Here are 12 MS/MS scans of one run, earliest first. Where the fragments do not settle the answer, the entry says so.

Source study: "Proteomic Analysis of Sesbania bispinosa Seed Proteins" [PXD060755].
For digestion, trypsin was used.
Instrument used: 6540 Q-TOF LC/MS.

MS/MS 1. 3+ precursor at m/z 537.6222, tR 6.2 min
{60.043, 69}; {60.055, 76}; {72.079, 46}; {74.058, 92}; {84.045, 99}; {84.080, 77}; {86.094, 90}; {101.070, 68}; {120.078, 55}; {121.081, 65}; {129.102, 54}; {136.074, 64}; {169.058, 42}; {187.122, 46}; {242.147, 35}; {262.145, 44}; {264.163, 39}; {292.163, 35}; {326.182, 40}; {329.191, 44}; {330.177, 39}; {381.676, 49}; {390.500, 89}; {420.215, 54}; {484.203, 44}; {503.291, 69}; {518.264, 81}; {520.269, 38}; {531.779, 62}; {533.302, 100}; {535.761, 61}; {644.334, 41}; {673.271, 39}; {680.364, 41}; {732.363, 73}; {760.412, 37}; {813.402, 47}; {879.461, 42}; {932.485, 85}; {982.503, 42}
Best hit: KYQLFAQTLQQSR
Match confidence: 99%
Chemical formula: C72H115N21O21
Theoretical neutral mass: 1609.8576 Da
Bond coverage: 7 of 12
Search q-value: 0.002
Neutral mass: 1609.845 Da
Order taken from the database: K1-Y2, A6-Q7, T8-L9, S12-R13
Annotated peaks: 60.043 = immonium S | 74.058 = immonium T | 84.045 = immonium Q-NH3 | 84.080 = immonium K-NH3 | 86.094 = immonium L/I | 101.070 = immonium Q | 120.078 = immonium F | 136.074 = immonium Y | 262.145 = y2 | 264.163 = a2 | 292.163 = b2 | 420.215 = b3 | 518.264 = y4 | 533.302 = b4 | 680.364 = b5 | 879.461 = b7

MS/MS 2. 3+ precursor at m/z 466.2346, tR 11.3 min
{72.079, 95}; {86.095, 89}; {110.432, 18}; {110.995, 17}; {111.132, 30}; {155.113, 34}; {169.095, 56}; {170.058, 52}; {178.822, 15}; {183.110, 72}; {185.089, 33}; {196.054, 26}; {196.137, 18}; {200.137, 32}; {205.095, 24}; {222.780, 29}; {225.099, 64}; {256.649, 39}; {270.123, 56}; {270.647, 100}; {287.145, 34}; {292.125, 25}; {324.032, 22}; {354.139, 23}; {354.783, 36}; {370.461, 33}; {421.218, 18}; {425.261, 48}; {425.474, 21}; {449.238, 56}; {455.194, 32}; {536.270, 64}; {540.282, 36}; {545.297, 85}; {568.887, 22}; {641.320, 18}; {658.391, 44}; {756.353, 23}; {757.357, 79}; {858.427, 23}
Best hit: QWNLVDTDHLR
Match confidence: 90%
Chemical formula: C61H93N19O19
Theoretical neutral mass: 1395.6895 Da
Bond coverage: 4 of 10
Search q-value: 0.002
Neutral mass: 1395.682 Da
Order taken from the database: Q1-V5, H9-R11
Annotated peaks: 72.079 = immonium V | 86.095 = immonium L/I | 270.647 = y4²⁺ | 287.145 = a2 | 354.139 = int(TDH) | 425.261 = y3 | 540.282 = y4 | 641.320 = b5 | 756.353 = b6

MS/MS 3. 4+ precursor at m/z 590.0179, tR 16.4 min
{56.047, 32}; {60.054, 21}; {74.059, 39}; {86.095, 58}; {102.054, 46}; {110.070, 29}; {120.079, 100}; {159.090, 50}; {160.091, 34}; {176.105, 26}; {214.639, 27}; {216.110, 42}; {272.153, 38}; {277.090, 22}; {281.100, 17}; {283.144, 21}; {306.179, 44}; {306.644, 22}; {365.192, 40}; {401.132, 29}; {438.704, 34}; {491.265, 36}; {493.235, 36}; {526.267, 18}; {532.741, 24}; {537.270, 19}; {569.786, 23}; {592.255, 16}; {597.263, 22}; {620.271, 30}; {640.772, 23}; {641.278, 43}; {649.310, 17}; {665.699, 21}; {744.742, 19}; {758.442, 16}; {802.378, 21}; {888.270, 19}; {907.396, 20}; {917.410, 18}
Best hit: LNHTAEYFTSEGWYDDRPR
Match confidence: 90%
Chemical formula: C105H145N29O34
Theoretical neutral mass: 2356.0509 Da
Bond coverage: 7 of 18
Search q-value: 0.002
Neutral mass: 2356.042 Da
Order taken from the database: L1-H3, T4-A5, E6-T9, G12-D15, R17-R19
Annotated peaks: 74.059 = immonium T | 86.095 = immonium L/I | 102.054 = immonium E | 110.070 = immonium H | 120.079 = immonium F | 159.090 = immonium W | 214.639 = y3²⁺ | 272.153 = y4²⁺ | 365.192 = b3 | 526.267 = y4-NH3 | 532.741 = y8²⁺ | 537.270 = b5 | 597.263 = y9²⁺ | 640.772 = y10²⁺ | 641.278 = y5-NH3 | 649.310 = b6-NH3

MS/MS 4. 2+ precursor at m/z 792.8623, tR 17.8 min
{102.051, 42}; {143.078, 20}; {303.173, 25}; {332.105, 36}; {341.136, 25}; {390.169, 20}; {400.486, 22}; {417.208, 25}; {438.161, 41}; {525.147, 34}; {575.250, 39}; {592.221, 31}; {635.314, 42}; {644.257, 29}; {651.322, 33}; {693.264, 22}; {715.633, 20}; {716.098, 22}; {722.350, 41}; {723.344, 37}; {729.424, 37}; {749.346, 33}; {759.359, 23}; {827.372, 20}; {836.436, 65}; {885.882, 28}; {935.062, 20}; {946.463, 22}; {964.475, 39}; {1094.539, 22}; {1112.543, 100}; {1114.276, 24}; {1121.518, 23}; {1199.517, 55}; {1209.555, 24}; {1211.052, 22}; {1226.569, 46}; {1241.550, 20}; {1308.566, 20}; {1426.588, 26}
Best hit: AASEEFDLSAFNAGR
Match confidence: 90%
Chemical formula: C68H101N19O25
Theoretical neutral mass: 1583.7216 Da
Bond coverage: 6 of 14
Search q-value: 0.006
Neutral mass: 1583.710 Da
Order taken from the database: S3-E4, E5-L8, A10-F11, A13-R15
Annotated peaks: 102.051 = immonium E | 143.078 = b2 | 303.173 = y3 | 341.136 = b4-H2O | 417.208 = y4 | 635.314 = y6 | 722.350 = y7 | 723.344 = y7 isotope | 1209.555 = y11-NH3 | 1226.569 = y11

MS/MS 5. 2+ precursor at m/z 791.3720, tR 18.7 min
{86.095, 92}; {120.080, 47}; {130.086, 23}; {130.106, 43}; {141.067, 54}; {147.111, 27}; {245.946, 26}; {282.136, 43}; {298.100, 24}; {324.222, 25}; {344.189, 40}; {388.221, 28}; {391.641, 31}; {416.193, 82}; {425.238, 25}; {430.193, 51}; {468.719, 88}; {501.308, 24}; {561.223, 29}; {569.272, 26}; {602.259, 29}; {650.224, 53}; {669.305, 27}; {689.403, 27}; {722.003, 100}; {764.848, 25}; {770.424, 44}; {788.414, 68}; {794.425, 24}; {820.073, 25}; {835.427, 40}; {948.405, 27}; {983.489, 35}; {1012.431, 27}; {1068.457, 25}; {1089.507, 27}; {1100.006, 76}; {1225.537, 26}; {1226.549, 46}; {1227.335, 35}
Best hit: DLQEDFM[Oxidation]GGAEIIK
Match confidence: 60%
Alternative assignments: another sequence or form (prob. 40%)
Neutral mass: 1580.729 Da
Annotated peaks: 86.095 = immonium L/I | 120.080 = immonium F | 130.086 = y1-NH3 | 147.111 = y1 | 1225.537 = y11

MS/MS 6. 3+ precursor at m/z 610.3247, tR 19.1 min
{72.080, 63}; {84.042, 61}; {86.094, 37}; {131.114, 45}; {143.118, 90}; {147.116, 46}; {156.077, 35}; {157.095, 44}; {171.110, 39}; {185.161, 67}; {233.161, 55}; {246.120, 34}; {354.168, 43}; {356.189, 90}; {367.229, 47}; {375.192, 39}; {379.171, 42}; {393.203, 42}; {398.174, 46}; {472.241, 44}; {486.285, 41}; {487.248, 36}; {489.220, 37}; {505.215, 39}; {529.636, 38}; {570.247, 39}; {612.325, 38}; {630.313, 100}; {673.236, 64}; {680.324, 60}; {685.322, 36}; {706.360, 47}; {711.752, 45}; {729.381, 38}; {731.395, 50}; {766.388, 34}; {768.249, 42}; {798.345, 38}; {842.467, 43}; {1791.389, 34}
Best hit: VANSIIGATC[Carbamidomethyl]LVASPAER
Match confidence: 90%
Chemical formula: C77H133N23O26S
Theoretical neutral mass: 1827.9513 Da
Bond coverage: 6 of 17
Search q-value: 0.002
Neutral mass: 1827.952 Da
Order taken from the database: V1-A2, N3-C10, A13-S14, A16-R18
Annotated peaks: 72.080 = immonium V | 84.042 = immonium E-H2O | 86.094 = immonium L/I | 143.118 = a2 | 171.110 = b2 | 354.168 = b4-H2O | 356.189 = y7-H2O²⁺ | 375.192 = y3 | 472.241 = y4 | 630.313 = y6 | 729.381 = y7 | 842.467 = y8

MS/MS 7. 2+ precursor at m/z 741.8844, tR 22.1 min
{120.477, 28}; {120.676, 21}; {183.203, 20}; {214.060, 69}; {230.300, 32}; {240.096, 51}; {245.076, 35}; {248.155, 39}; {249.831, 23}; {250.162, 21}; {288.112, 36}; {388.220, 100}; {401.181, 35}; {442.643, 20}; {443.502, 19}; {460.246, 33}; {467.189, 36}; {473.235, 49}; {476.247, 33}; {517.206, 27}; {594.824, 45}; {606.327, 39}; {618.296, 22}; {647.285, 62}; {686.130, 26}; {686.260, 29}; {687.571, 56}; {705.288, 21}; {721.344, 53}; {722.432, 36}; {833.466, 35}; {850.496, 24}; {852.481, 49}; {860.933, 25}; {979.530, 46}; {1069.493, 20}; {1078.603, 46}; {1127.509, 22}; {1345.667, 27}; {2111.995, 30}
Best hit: FEQVEQLTFLTK
Match confidence: 90%
Chemical formula: C69H107N15O21
Theoretical neutral mass: 1481.7766 Da
Bond coverage: 5 of 11
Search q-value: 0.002
Neutral mass: 1481.754 Da
Order taken from the database: F1-Q3, L7-L10, T11-K12
Annotated peaks: 248.155 = y2 | 594.824 = y10-H2O²⁺ | 722.432 = y6 | 833.466 = y7-NH3 | 850.496 = y7 | 979.530 = y8 | 1078.603 = y9

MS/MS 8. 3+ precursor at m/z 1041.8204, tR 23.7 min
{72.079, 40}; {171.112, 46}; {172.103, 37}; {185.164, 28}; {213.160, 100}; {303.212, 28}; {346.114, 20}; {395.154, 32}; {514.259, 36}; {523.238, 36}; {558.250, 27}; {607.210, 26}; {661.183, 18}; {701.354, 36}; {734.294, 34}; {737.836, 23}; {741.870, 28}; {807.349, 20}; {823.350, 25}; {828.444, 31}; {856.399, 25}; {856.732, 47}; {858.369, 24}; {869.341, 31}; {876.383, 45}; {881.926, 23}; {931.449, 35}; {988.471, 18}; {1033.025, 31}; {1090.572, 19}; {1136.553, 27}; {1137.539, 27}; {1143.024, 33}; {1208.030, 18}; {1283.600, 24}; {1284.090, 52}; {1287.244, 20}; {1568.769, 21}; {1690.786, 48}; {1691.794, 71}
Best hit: VIETDPGEYC[Carbamidomethyl]VVAPDTEIFC[Carbamidomethyl]EGEPLKR
Match confidence: 30%
Alternative assignments: VIETDPGEYC[Carbamidomethyl]VVAPDTEIFC[Carbamidomethyl]EGEPIKR (prob. 30%); another sequence or form (prob. 40%)
Neutral mass: 3122.439 Da
Annotated peaks (best match): 72.079 = immonium V | 185.164 = a2 | 213.160 = b2 | 303.212 = y2 | 558.250 = b5 | 607.210 = int(PGEYC[Carbamidomethyl]) | 823.350 = b8-H2O | 828.444 = y7 | 988.471 = y8 | 1283.600 = y22²⁺ | 1284.090 = y22²⁺ isotope | 1690.786 = y14 | 1691.794 = y14 isotope

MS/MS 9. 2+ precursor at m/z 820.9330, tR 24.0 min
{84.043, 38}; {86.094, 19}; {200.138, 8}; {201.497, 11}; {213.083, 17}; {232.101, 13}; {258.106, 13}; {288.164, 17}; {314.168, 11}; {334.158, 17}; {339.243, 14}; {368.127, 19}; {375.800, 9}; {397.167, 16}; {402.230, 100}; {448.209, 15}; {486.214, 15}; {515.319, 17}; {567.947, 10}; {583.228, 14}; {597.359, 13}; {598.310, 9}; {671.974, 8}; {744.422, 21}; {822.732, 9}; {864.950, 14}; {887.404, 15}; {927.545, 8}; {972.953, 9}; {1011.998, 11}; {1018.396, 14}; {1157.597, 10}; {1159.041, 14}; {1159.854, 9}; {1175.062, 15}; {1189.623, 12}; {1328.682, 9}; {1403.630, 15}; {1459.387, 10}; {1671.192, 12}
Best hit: LAEGLDDLALDIPSAK
Match confidence: 90%
Chemical formula: C72H121N17O26
Theoretical neutral mass: 1639.8669 Da
Bond coverage: 5 of 15
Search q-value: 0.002
Neutral mass: 1639.851 Da
Order taken from the database: L1-E3, G4-L5, L8-D11, P13-K16
Annotated peaks: 84.043 = immonium E-H2O | 86.094 = immonium L/I | 200.138 = y2-H2O | 258.106 = int(AEG) | 314.168 = b3 | 402.230 = y4 | 515.319 = y5 | 927.545 = y9 | 1157.597 = y11

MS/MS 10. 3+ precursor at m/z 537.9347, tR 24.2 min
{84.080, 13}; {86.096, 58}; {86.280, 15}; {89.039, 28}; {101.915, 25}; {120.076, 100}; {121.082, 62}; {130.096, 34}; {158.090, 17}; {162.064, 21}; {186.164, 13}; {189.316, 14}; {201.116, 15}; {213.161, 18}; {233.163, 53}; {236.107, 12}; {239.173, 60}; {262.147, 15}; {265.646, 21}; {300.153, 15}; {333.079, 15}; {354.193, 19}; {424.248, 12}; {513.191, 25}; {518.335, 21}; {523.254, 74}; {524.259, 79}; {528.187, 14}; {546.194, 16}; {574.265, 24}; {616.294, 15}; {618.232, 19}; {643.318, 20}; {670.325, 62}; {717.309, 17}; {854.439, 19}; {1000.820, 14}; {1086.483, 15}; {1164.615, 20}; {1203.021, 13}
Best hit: IVLDSDDALFGGFSR
Match confidence: 90%
Chemical formula: C72H110N18O24
Theoretical neutral mass: 1610.7940 Da
Bond coverage: 6 of 14
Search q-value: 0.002
Neutral mass: 1610.782 Da
Order taken from the database: I1-V2, L3-D6, A8-L9, G11-F13, S14-R15
Annotated peaks: 86.096 = immonium L/I | 120.076 = immonium F | 158.090 = y1-NH3 | 213.161 = b2 | 262.147 = y2 | 300.153 = int(DAL) | 523.254 = y5 | 643.318 = b6 | 670.325 = y6 | 854.439 = y8

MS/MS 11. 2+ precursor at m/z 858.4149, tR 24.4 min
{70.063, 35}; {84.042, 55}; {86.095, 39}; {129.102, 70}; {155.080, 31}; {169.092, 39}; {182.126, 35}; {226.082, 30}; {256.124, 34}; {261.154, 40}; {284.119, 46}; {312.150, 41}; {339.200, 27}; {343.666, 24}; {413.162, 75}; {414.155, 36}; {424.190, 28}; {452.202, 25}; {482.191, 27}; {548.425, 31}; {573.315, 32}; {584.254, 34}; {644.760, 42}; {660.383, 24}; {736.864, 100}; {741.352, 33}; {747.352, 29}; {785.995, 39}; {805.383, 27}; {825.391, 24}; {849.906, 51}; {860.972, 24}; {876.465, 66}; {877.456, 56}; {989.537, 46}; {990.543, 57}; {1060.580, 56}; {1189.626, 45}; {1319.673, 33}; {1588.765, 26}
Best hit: QDPGEEAIESLSAELK
Match confidence: 90%
Chemical formula: C72H118N18O30
Theoretical neutral mass: 1714.8261 Da
Bond coverage: 6 of 15
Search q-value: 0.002
Neutral mass: 1714.815 Da
Order taken from the database: Q1-D2, P3-E5, E9-S10, L11-K16
Annotated peaks: 70.063 = immonium P | 84.042 = immonium E-H2O | 86.095 = immonium L/I | 129.102 = y1-H2O | 226.082 = b2-H2O | 284.119 = int(PGE) | 413.162 = int(PGEE) | 660.383 = y6 | 736.864 = y14²⁺ | 849.906 = parent-NH3²⁺ | 876.465 = y8 | 877.456 = y8 isotope | 989.537 = y9 | 990.543 = y9 isotope | 1060.580 = y10 | 1189.626 = y11

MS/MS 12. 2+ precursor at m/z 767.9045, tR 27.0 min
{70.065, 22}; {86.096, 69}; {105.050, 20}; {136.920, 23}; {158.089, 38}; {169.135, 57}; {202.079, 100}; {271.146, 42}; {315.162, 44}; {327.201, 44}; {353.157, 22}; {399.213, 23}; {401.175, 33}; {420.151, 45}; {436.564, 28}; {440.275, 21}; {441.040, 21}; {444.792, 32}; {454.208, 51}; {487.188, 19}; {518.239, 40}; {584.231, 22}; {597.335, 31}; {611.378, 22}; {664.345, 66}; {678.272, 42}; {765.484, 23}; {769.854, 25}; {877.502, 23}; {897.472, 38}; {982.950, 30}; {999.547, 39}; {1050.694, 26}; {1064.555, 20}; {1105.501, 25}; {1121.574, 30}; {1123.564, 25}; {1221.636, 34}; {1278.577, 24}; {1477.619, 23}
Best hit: SNLVGMGIVPLC[Carbamidomethyl]FK
Match confidence: 90%
Chemical formula: C69H115N17O18S2
Theoretical neutral mass: 1533.8047 Da
Bond coverage: 6 of 13
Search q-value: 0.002
Neutral mass: 1533.794 Da
Order taken from the database: S1-N2, M6-V9, P10-L11, C12-K14
Annotated peaks: 70.065 = immonium P | 86.096 = immonium L/I | 202.079 = b2 | 315.162 = b3 | 327.201 = int(NLV) | 454.208 = y3 | 518.239 = int(PLC[Carbamidomethyl]F) | 664.345 = y5 | 1064.555 = y9 | 1121.574 = y10